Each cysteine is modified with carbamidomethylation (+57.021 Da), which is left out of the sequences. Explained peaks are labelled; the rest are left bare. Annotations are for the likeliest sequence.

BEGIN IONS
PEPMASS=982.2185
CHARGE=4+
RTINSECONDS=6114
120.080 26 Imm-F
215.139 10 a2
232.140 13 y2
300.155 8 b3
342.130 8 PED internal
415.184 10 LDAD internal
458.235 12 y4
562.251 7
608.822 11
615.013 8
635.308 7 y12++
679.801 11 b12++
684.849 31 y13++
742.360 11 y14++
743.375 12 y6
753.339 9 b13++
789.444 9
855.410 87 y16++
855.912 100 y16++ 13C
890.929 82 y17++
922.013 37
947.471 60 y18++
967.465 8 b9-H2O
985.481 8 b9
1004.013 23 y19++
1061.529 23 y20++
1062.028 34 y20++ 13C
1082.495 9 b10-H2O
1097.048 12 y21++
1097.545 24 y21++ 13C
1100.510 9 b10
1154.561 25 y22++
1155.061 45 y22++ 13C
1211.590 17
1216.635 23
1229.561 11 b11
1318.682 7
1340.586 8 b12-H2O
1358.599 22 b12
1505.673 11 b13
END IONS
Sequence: ELGLEKDAEDEEFLDADLLAPEDVLGPSGDREPEGR
Conf.: high
Mods: none
Mass error: +1.5 ppm
Bond coverage: 19 of 35
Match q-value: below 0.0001
Protein: RNA helicase (TGME49_221660, S8GJH3)
Location: 1443-1478
Measured neutral mass: 3924.845 Da
Order not shown by the fragments: E1-G3, L4-E9, P21-E22, L25-D30, R31-E32, P33-E34, G35-R36

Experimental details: The sample originates from Toxoplasma gondii ME49. Conditions of this sample: strain: ME49; extract: in-gel tryptic digest. The protease used was trypsin. MS/MS acquired on Orbitrap Eclipse.